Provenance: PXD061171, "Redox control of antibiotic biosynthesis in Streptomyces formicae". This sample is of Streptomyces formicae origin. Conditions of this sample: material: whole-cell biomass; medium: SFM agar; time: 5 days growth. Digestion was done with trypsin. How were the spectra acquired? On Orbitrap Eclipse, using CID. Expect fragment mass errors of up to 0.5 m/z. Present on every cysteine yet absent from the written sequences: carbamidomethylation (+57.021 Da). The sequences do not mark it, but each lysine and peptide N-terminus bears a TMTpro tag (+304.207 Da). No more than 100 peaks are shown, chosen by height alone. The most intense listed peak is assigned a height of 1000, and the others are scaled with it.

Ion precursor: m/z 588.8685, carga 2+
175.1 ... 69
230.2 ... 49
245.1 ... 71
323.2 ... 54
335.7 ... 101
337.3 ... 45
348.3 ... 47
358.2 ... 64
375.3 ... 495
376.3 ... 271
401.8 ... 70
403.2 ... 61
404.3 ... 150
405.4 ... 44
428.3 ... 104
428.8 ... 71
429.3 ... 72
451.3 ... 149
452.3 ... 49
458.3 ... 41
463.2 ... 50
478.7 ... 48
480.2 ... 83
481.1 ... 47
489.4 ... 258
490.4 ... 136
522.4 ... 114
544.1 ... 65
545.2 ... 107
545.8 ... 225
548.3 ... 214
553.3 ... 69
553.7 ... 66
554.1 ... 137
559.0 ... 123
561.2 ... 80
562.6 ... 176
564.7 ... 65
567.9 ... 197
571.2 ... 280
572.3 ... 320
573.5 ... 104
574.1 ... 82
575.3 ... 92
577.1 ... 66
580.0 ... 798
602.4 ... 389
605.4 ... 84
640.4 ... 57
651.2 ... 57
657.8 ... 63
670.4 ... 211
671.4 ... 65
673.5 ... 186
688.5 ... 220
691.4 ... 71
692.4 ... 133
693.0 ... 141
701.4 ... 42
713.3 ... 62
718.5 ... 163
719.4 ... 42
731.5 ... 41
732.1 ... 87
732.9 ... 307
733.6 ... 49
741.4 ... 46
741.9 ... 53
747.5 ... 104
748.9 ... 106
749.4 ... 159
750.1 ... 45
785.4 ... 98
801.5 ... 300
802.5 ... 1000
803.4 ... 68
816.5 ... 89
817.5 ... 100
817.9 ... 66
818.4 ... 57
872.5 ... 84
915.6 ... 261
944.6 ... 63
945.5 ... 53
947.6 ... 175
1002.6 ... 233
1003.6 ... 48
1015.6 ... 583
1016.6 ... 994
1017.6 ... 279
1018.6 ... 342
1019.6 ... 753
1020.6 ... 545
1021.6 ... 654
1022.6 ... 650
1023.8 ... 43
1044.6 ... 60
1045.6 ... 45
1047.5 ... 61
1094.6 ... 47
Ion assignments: y_1 175.1; y_3 375.3; y_5 575.3; y_6 688.5; y_7 801.5; b_1 376.3; b_2 489.4; b_3 602.4; b_4 673.5; b_5 802.5; b_6 915.6; b_7 1002.6; y_2-17 245.1; y_3-17 358.2; y_6-18 670.4; a_1 348.3; parent-18(2+) 580.0; b_5+i 803.4; b_7+i 1003.6
Putative IDs: {"AILAELSR": "confident, 99%"}
Mods: only the fixed ones
Mass error: +2.2 ppm
Explained intensity: 30%
Bonds covered: 7 of 7
Protein match: Transcriptional regulator, MarR family (KY5_3336, A0A291QA81)
Protein's organism: Streptomyces formicae
Observed mass: 1175.722 Da